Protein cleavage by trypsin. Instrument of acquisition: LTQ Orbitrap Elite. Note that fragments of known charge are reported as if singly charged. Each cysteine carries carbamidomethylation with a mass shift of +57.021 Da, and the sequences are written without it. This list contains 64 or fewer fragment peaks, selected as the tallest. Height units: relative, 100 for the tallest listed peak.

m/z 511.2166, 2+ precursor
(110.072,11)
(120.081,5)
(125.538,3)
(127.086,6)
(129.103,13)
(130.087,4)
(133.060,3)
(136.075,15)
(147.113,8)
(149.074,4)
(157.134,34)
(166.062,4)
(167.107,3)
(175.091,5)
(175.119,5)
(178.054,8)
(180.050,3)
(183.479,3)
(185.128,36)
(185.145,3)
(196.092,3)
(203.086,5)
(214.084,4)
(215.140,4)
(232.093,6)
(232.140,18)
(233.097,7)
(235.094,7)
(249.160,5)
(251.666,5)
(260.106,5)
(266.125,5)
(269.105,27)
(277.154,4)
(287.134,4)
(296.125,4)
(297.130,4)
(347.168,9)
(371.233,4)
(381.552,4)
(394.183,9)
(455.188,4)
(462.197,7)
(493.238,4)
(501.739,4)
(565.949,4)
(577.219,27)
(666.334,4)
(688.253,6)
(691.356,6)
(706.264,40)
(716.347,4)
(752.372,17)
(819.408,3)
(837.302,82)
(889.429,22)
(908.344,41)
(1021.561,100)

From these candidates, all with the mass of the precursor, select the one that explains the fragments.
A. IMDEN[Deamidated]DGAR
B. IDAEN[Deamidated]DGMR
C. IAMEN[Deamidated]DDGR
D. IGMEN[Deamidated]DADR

Answer: C

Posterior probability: 0.99
Identified fragments: 157.134 [a2], 175.091 [AM-CO internal], 175.119 [y1], 185.128 [b2], 203.086 [AM internal], 232.140 [y2], 347.168 [y3], 462.197 [y4], 577.219 [y5], 688.253 [y6-H2O], 706.264 [y6], 837.302 [y7], 908.344 [y8]